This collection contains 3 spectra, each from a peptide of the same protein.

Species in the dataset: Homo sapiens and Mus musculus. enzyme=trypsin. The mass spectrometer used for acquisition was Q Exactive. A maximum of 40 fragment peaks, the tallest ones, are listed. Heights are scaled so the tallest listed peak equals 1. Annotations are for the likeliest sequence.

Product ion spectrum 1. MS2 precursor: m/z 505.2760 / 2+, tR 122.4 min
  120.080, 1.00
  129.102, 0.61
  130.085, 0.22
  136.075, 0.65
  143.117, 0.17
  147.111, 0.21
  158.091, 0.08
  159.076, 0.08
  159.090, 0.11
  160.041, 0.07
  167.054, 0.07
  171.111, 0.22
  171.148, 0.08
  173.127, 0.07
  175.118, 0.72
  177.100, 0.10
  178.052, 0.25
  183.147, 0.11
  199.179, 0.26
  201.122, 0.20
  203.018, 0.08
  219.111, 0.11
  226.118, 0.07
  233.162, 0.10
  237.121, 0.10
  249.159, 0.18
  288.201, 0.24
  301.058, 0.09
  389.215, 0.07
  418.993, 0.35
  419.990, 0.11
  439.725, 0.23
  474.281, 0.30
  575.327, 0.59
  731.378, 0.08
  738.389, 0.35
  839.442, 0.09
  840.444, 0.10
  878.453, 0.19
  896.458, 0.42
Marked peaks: y1 = 175.118, imm. Y = 136.075, y4 = 575.327, y7 = 896.458, y5 = 738.389, y3 = 474.281, y2 = 288.201, y7-H2O^2 = 439.725, b2 = 171.111, y7-H2O = 878.453, a2 = 143.117, imm. W = 159.090, y6 iso1 = 840.444, y6 = 839.442, internal GT = 159.076, y1-NH3 = 158.091
Top candidate: LGTYTWIR (near certain, 99%)

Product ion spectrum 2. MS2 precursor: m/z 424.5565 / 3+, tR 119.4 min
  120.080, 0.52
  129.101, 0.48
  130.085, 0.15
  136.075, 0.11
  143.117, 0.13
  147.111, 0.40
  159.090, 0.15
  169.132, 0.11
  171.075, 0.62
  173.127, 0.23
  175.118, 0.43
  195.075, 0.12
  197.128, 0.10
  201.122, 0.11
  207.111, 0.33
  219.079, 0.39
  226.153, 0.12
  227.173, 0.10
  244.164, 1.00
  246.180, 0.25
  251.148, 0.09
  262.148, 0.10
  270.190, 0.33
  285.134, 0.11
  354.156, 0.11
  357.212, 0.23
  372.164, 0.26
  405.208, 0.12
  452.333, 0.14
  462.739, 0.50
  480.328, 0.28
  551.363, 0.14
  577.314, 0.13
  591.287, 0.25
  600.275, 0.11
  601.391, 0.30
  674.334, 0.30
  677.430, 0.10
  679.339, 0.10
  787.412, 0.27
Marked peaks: y2 = 244.164, imm. F = 120.080, y8^2 = 462.739, y1-H2O = 129.101, y1 = 147.111, y6 = 674.334, y7 = 787.412, internal SFH = 372.164, a2 = 173.127, y1-NH3 = 130.085, y2-H2O = 226.153, b2 = 201.122, internal SFH-H2O = 354.156
Top candidate: LSFHLDVSEPK (near certain, 99%)

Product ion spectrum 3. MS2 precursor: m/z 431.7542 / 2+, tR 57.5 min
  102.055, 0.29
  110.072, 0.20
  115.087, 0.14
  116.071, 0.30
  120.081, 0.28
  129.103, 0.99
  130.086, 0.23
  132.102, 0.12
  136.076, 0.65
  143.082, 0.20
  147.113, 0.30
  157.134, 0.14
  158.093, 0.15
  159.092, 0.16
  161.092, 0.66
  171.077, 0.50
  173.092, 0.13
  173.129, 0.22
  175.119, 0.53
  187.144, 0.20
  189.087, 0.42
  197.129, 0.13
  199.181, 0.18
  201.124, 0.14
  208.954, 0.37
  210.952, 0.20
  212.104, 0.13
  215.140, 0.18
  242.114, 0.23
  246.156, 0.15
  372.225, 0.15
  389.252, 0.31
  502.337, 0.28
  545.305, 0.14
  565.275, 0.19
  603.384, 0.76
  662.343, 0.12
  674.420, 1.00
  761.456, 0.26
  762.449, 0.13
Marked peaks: y6 = 674.420, y5 = 603.384, a2 = 161.092, y1 = 175.119, b2-H2O = 171.077, b2 = 189.087, y3 = 389.252, y4 = 502.337, y7 = 761.456, b3-H2O = 242.114, internal TL-CO = 187.144, internal TL = 215.140, y3-NH3 = 372.225, y1-NH3 = 158.093, internal TL-H2O = 197.129, internal AT = 173.092
Top candidate: TSATLTIR (near certain, 99%)

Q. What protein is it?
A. Obscurin (OBSCN, Q5VST9, Homo sapiens).